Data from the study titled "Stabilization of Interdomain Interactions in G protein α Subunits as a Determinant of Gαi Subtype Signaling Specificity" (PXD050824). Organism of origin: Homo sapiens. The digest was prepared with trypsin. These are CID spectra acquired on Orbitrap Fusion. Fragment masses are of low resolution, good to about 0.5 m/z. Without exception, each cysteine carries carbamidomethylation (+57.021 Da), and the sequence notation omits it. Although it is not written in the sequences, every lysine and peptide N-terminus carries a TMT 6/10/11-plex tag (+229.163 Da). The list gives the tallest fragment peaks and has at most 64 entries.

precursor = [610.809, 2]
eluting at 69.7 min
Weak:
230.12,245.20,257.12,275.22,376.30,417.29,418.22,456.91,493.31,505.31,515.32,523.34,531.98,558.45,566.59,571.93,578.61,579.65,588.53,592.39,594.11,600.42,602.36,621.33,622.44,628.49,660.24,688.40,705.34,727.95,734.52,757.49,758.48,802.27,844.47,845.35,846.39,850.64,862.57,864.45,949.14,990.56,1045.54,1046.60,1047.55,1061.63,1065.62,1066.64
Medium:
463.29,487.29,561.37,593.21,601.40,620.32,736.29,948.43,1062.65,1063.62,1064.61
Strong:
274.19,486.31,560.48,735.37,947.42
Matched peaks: 274.19: y2 +VR; 486.31: y4 +PD; 601.40: y5 +D; 844.47: y7 +QD; 505.31: b2 +FQ; 620.32: b3 +D; 735.37: b4 +D; 947.42: b6 +PD; 257.12: y2-17; 592.39: a3; 621.33: b3 iso1; 736.29: b4 iso1; 948.43: b6 iso1
Best candidate: FQDDPDVR
Estimated probability: 0.98
Modifications: only the fixed ones; Chemical formula: C50[13C]4H82N13[15N]O18; Monoisotopic mass: 1219.6036 Da; Backbone bonds with an ion: 5 of 7; Protein: Ras GTPase-activating protein 3 (RASA3, Q14644); Protein positions: 467-474; Protein's organism: Homo sapiens; Order not fixed by the main ion series: P5-D6, V7-R8